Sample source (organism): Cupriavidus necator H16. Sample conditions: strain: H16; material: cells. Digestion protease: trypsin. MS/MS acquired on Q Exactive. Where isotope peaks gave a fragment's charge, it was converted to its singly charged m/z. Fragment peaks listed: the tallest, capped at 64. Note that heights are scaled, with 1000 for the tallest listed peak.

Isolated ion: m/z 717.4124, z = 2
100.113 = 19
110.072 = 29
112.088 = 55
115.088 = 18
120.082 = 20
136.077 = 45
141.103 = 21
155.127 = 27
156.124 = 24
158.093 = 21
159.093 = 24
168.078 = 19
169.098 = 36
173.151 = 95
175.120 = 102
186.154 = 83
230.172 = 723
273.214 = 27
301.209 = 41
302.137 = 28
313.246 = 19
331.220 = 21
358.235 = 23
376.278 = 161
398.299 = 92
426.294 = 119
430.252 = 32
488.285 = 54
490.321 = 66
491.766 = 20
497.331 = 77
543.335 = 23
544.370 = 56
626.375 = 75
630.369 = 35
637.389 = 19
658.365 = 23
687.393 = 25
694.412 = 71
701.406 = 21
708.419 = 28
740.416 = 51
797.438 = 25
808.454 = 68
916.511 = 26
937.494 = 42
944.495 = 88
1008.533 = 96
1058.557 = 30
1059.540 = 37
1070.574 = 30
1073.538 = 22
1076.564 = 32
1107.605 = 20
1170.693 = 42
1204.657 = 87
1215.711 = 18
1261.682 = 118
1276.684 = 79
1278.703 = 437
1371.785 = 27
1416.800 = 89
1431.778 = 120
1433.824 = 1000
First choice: (+229.16)-PVAENGFNK(+229.16), secure
Modified residues: a TMT 6/10/11-plex tag on the N-terminus and a TMT 6/10/11-plex tag on K9; Chemical formula: C59[13C]8H106N14[15N]2O18; Calculated monoisotopic mass: 1432.8080 Da; Mass error: +1.6 ppm; Intensity explained: 54%; Backbone bonds with an ion: 8 of 8; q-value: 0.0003; Protein's organism: Cupriavidus necator; Residues whose order the peaks leave open: none
Fragment matches:
  1433.82 precursor
  230.17 intact tag
  376.28 y1
  426.29 b2
  1008.53 y7
  398.30 a2
  497.33 b3
  626.38 b4
  694.41 y4
  808.45 y5
  490.32 y2
  740.42 b5
  937.49 y6
  1058.56 b8
  797.44 b6
  120.08 imm F
  1107.61 y8
  637.39 y3